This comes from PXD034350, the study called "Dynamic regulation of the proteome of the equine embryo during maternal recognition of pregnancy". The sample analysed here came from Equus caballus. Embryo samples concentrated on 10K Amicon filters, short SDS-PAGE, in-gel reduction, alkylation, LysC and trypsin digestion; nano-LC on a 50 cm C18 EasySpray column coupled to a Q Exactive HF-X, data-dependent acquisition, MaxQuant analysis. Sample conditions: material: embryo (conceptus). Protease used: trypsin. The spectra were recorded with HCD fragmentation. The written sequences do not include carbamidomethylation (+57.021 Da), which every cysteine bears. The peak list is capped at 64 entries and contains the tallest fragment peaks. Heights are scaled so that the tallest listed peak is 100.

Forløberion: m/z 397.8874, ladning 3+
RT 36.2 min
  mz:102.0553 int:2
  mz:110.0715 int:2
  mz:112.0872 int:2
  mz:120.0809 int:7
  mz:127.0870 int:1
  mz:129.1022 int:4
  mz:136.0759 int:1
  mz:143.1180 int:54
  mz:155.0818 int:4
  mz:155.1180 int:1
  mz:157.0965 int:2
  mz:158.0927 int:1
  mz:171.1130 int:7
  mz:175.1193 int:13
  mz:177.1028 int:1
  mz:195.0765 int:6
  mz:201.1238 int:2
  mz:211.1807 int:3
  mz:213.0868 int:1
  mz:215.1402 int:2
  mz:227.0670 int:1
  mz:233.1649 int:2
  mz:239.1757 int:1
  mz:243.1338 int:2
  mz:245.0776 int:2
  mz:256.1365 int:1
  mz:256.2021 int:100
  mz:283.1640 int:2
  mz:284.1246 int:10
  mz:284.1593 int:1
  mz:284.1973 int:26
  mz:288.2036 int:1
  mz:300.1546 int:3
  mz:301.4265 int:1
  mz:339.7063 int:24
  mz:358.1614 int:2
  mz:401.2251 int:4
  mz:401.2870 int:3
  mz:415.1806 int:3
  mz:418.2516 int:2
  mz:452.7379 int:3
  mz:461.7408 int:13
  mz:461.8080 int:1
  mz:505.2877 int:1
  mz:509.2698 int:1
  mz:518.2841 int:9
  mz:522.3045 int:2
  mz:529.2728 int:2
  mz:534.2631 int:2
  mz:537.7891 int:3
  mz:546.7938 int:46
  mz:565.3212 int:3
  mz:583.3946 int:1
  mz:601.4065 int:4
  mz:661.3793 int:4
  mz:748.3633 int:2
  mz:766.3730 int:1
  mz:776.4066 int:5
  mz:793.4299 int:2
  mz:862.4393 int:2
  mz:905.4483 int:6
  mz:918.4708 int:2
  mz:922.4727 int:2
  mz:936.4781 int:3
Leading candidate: VGIEDIFSRR (99%)
Elemental formula: C52H86N16O16
Calculated monoisotopic mass: 1190.6408 Da
Error: -0.3 ppm
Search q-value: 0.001
Annotated peaks: 102.0553 (Imm-E) | 112.0872 (Imm-R-NH3) | 120.0809 (Imm-F) | 129.1022 (a2) | 157.0965 (b2) | 158.0927 (y1-NH3) | 175.1193 (y1) | 283.1640 (y4++) | 300.1546 (int GIE) | 339.7063 (y5++) | 358.1614 (int IED) | 401.2251 (y3-NH3) | 415.1806 (int GIED) | 418.2516 (y3) | 452.7379 (y7-H2O++) | 461.7408 (y7++) | 509.2698 (b9++) | 518.2841 (y8++) | 537.7891 (y9-H2O++) | 546.7938 (y9++) | 565.3212 (y4) | 661.3793 (y5-NH3) | 776.4066 (y6-NH3) | 793.4299 (y6) | 905.4483 (y7-NH3) | 922.4727 (y7)